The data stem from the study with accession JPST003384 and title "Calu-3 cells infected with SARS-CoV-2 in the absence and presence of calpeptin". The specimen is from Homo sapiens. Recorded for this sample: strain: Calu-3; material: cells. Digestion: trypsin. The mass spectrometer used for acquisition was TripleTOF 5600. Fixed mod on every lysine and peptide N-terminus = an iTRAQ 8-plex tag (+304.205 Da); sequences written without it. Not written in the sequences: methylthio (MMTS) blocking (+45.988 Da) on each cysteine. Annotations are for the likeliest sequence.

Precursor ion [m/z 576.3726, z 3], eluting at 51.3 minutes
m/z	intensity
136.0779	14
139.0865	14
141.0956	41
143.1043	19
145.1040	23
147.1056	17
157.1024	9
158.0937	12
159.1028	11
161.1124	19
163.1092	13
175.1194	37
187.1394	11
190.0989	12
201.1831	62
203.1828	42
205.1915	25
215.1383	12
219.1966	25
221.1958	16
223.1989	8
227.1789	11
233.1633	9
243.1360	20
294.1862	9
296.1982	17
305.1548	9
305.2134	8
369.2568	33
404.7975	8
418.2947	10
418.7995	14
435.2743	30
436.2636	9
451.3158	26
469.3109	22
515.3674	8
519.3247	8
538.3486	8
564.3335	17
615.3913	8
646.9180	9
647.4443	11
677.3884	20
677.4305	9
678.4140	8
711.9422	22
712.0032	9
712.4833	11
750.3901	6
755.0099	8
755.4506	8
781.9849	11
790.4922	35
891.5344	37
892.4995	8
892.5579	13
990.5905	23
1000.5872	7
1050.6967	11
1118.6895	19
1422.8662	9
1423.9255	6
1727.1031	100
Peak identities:
y1-NH3: 158.0937
y1: 175.1194
y2-NH3: 305.1548
b1++: 369.2568
b2++: 418.7995
y3: 435.2743
b3++: 469.3109
b6++: 646.9180
y5: 677.3884
y6: 790.4922
y7: 891.5344
y8: 990.5905
b4: 1050.6967
Sequences that fit:
  KVTILELFR - 99%
Chemical formula: C67[13C]14H139N19[15N]2O19
Explained intensity: 26%
Bond coverage: 6 of 8
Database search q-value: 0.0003
Precursor neutral mass: 1726.096 Da
Order not fixed by the main ion series: L5-E6, L7-F8